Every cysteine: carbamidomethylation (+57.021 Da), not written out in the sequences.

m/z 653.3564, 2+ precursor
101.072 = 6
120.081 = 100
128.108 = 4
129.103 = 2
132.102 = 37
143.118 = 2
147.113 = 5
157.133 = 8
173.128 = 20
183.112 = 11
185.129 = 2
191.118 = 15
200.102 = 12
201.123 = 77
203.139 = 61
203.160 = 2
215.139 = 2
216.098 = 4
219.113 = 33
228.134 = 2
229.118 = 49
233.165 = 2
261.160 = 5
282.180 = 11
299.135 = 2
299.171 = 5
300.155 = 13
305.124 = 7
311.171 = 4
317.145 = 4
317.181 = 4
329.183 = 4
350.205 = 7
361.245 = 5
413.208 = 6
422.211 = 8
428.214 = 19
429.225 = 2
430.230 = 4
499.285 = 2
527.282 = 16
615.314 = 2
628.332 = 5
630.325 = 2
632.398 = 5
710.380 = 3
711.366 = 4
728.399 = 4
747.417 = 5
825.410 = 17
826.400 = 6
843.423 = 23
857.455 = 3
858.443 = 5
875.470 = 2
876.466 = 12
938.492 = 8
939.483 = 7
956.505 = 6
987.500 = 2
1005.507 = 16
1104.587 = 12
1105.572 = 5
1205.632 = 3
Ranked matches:
  DIAQVTNTLFAL (confidence 0.99)
Precursor error: +0.5 ppm
Bond coverage: 9 of 11
Observed mass: 1304.698 Da
Order not shown by the fragments: D1-I2, N7-T8
Explained peaks: 101.072 = imm Q, 120.081 = imm F, 132.102 = y1, 185.129 = y2-H2O, 191.118 = int. FA-CO, 200.102 = int. AQ, 201.123 = a2, 203.139 = y2, 215.139 = int. TL, 216.098 = int. TN, 219.113 = int. FA, 228.134 = int. QV, 229.118 = b2, 233.165 = int. LF-CO, 261.160 = int. LF, 299.135 = int. TNT-H2O, 299.171 = int. AQV, 300.155 = b3, 311.171 = int. QVT-H2O, 317.145 = int. TNT, 329.183 = int. QVT, 350.205 = y3, 428.214 = b4, 430.230 = int. TNTL, 499.285 = a5, 527.282 = b5, 628.332 = b6, 825.410 = b8-H2O, 826.400 = b8-NH3, 843.423 = b8, 938.492 = b9-H2O, 939.483 = b9-NH3, 956.505 = b9

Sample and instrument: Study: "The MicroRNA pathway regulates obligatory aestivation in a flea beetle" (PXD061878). This sample is of Psylliodes chrysocephalus origin. Conditions of this sample: material: whole body, adult females (pool of 4). Proteolysis was carried out with trypsin. Fragmentation: HCD; instrument: Q Exactive.